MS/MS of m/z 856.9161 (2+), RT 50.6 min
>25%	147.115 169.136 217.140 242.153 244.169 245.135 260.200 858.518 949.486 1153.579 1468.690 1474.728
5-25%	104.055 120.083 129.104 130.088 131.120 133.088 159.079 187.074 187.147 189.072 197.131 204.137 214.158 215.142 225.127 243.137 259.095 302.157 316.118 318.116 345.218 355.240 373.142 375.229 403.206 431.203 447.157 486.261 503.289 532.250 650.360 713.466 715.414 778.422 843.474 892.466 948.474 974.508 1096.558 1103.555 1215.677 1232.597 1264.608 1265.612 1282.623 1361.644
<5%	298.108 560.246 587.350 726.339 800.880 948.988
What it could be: {"IMGEEGFGNQFQDLK": "99%"}
Modified residues: none | Monoisotopic mass: 1711.7876 Da | Precursor error: +17.5 ppm | Matched intensity: 60% | Backbone bonds with an ion: 13 of 14 | Order not shown by the fragments: I1-M2
Peak identities: immonium M 104.055; immonium F 120.083; y1-18 129.104; y1-17 130.088; y1 147.115; internal-GE-28 159.079; internal-GE 187.074; internal-MG 189.072; a2 217.140; b2 245.135; internal-EE 259.095; y2 260.200; internal-GEE-18 298.108; b3 302.157; internal-GEE 316.118; internal-MGE 318.116; internal-GEEG 373.142; y3 375.229; a4 403.206; b4 431.203; internal-MGEE 447.157; y4-17 486.261; y4 503.289; a5 532.250; b5 560.246; y5 650.360; y13-17^2+ 726.339; y6 778.422; y7 892.466; y8 949.486; y9 1096.558; y10 1153.579; y11-18 1264.608; y11-18 isotope 1265.612; y11 1282.623; y13 1468.690

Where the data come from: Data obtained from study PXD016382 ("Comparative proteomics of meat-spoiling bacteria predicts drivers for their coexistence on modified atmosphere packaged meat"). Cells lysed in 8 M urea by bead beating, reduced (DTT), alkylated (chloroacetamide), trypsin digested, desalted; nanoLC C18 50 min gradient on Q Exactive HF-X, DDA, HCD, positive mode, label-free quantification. Peptides were produced with trypsin as the protease. The instrument was Q Exactive HF-X, and the fragmentation method was HCD.